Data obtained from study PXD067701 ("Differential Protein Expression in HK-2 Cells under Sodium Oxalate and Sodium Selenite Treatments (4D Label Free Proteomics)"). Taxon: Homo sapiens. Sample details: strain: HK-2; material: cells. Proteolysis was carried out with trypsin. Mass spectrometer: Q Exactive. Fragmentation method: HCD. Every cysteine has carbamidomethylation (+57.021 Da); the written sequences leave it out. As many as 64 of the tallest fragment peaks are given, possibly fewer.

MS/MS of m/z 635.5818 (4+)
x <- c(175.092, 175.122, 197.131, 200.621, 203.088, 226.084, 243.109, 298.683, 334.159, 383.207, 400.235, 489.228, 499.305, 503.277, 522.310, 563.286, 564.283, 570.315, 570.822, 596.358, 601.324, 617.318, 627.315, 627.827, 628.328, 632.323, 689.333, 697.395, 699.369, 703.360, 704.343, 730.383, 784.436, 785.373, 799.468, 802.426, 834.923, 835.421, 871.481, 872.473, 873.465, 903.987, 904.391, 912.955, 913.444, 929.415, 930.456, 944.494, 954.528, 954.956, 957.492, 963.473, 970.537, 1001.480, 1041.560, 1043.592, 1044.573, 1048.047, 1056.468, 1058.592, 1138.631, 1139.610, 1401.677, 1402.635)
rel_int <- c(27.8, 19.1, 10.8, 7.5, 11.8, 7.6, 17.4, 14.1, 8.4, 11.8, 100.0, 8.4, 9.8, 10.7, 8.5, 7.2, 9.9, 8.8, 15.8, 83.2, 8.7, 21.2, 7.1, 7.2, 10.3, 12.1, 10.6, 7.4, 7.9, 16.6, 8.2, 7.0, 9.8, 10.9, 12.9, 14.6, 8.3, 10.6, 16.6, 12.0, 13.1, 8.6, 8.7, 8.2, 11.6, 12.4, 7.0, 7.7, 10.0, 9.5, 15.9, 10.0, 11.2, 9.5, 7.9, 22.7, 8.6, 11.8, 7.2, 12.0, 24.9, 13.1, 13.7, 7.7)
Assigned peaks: {"y1+ +R": 175.122, "y3+ +PQ": 400.235, "y3++": 200.621, "y4+ +V": 499.305, "y5+ +P": 596.358, "y5++": 298.683, "y6+ +T": 697.395, "y7+ +S": 784.436, "y8+ +S": 871.481, "y9+ +V": 970.537, "y10+ +A": 1041.560, "y11+ +P": 1138.631, "y19++": 1048.047, "b2+ +AM": 203.088, "b12+": 1401.677, "b14++ +PA": 785.373, "b15++ +V": 834.923, "y3-NH3+": 383.207, "b17-H2O++": 912.955, "b17-NH3++": 913.444, "b18-H2O++": 963.473, "a2+": 175.092, "int(PV)": 197.131, "int(NQ)": 243.109, "b15++ 13C": 835.421}
Interpretation: AMNQPLNHMNLHPAVSSTPVPQR, secure
Monoisotopic mass: 2538.2584 Da
Mass error: +15.6 ppm
Share of listed intensity explained: 53%
Bonds covered: 12 of 22
Protein: WW domain-containing transcription regulator protein 1 (WWTR1, Q9GZV5)
Location: 158-180
Precursor neutral mass: 2538.298 Da
Residues the ladder does not order: A1-M2, N3-Q4, P5-H12, P21-Q22